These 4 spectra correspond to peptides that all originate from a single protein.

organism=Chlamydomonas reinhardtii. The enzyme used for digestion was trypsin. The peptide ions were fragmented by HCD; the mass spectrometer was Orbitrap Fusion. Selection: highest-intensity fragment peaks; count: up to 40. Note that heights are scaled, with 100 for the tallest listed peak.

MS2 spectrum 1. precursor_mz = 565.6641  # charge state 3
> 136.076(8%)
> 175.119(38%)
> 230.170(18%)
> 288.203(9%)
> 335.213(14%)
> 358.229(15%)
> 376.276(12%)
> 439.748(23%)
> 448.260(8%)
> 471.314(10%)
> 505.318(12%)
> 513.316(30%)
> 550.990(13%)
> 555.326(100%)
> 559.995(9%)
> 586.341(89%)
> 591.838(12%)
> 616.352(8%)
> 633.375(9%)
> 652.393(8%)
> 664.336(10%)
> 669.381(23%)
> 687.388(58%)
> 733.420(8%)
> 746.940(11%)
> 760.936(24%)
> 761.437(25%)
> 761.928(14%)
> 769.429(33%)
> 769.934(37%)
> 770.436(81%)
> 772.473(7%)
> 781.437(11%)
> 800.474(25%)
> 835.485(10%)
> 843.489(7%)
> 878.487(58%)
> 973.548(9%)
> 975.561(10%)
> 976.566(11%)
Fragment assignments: 175.119 y1, 513.316 y4, 335.213 y5++, 448.260 y7++, 555.326 y9++, 669.381 y11++, 358.229 b1, 471.314 b2, 586.341 b3, 687.388 b4, 800.474 b5, 591.838 b8++, 760.936 b11++, 652.393 y5-NH3, 781.437 y6-NH3, 878.487 y7-NH3, 439.748 y7-NH3++, 772.473 a5, 230.170 tag ion, 761.437 b11++ isotope
Top hit: [TMT6plex]-QLDTLPERPLQR
ID confidence: 99%

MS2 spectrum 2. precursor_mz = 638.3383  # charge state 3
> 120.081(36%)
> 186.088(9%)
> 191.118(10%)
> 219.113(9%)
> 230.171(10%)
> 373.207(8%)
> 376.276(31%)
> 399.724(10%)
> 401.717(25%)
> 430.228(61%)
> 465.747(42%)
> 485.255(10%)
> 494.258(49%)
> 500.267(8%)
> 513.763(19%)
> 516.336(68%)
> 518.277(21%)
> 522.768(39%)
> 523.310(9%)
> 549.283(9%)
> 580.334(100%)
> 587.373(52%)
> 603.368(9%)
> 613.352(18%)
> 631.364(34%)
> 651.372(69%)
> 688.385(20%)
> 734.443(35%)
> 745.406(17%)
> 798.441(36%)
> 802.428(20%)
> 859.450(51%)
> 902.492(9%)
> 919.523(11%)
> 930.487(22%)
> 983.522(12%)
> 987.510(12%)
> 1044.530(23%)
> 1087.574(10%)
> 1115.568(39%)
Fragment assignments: 376.276 y1, 523.310 y2, 580.334 y3, 651.372 y4, 798.441 y5, 399.724 y5++, 983.522 y8, 518.277 b4, 631.364 b5, 688.385 b6, 745.406 b7, 802.428 b8, 859.450 b9, 930.487 b10, 987.510 b11, 1044.530 b12, 1115.568 b13, 516.336 y3-CH4SO, 587.373 y4-CH4SO, 734.443 y5-CH4SO, 919.523 y8-CH4SO, 500.267 b4-H2O, 613.352 b5-H2O, 603.368 a5, 902.492 a10, 1087.574 a13, 186.088 internal-GGA, 191.118 internal-AF-CO, 219.113 internal-AF, 120.081 imm(F), 230.171 tag ion
Top hit: [TMT6plex]-SGGSIGGGGAGGAFAGM[Oxidation]K[TMT6plex]
ID confidence: 99%

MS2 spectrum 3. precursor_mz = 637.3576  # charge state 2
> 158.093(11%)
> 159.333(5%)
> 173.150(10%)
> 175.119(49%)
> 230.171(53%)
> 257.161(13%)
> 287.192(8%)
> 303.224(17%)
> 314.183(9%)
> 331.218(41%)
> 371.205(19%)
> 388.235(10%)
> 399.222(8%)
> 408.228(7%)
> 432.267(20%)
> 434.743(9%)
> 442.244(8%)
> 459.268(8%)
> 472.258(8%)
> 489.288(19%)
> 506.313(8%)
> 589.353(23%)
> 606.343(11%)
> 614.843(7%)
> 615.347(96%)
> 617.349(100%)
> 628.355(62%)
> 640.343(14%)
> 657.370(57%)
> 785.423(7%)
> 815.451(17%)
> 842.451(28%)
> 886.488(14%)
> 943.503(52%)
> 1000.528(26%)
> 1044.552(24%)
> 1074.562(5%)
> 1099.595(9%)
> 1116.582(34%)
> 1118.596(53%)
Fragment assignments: 175.119 y1, 388.235 y4, 459.268 y5, 657.370 y7, 785.423 y8, 842.451 y9, 472.258 y10++, 331.218 b1, 432.267 b2, 489.288 b3, 617.349 b4, 815.451 b6, 886.488 b7, 943.503 b8, 1000.528 b9, 1099.595 b10, 158.093 y1-NH3, 257.161 y2-NH3, 314.183 y3-NH3, 371.205 y4-NH3, 442.244 y5-NH3, 640.343 y7-NH3, 303.224 a1, 589.353 a4, 628.355 p-H2O++, 230.171 tag ion
Top hit: [TMT6plex]-TTGQPTAGGVR
ID confidence: 99%

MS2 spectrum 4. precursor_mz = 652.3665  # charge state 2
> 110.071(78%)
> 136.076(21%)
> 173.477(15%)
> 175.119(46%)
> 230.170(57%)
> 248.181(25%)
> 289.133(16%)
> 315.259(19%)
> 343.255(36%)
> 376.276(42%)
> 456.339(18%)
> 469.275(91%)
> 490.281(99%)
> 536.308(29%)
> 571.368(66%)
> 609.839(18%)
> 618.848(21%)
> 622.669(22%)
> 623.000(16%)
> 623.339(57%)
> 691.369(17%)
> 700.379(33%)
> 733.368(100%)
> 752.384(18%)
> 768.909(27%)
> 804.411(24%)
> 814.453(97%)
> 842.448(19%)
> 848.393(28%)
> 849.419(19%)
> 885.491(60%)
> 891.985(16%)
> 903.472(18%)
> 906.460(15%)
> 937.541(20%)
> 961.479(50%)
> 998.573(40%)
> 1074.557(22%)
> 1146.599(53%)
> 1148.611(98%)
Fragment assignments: 175.119 y1, 490.281 y4, 733.368 y7, 848.393 y8, 961.479 y9, 343.255 b1, 456.339 b2, 571.368 b3, 814.453 b6, 885.491 b7, 998.573 b8, 289.133 y2-NH3, 315.259 a1, 230.170 tag ion
Top hit: [TMT6plex]-LLDGADALMR
ID confidence: 99%

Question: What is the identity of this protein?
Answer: Polycystin cation channel PKD1/PKD2 domain-containing protein (CHLRE_13g569550v5, A0A2K3CZJ6).